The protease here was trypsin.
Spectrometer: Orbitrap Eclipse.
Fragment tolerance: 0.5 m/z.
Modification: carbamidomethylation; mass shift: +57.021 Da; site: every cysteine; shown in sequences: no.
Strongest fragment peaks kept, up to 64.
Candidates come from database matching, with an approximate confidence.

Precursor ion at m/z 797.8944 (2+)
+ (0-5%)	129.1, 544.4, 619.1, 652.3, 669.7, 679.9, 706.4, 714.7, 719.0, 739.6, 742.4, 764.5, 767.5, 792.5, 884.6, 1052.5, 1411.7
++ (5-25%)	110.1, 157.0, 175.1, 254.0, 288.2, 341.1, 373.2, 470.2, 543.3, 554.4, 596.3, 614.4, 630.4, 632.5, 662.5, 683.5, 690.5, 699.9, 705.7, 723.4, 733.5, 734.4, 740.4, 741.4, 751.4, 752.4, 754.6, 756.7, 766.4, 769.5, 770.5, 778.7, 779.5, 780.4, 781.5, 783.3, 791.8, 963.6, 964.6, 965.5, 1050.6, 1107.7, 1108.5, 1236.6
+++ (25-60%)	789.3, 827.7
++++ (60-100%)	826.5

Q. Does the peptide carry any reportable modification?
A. No, none to report.

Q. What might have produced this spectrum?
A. SPSSEGSHPVSPATVR
Confidence: 99%
Also possible: none

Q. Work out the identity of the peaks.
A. 110.1 [immonium H]; 157.0 [a2 or y1-H2O]; 175.1 [y1]; 254.0 [b3-H2O]; 341.1 [b4-H2O]; 470.2 [b5-H2O]; 543.3 [y5]; 544.4 [y5 isotope]; 554.4 [y11^2+]; 614.4 [b7-H2O]; 619.1 [y12^2+]; 630.4 [y6]; 662.5 [y13^2+]; 741.4 [a8]; 751.4 [b8-H2O]; 754.6 [y15^2+]; 769.5 [b8]; 770.5 [b8 isotope]; 789.3 [prec-H2O^2+]; 826.5 [y8]; 827.7 [y8 isotope]; 963.6 [y9]; 964.6 [y9 isotope]; 965.5 [b10]; 1050.6 [y10]; 1052.5 [b11]; 1107.7 [y11]; 1108.5 [y11 isotope]; 1236.6 [y12]

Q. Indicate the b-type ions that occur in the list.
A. b8, b10 and b11.

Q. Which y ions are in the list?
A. y1, y5, y6, y8, y9, y10, y11, y12, y13 and y15.

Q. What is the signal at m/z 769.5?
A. m/z 769.5 represents b8, namely the first 8 residues (SPSSEGSH), charge 1+.

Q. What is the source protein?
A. Putative chaperonin cpn60 (TGRH88_030540, A0A7J6K8E1), residues 51 to 66.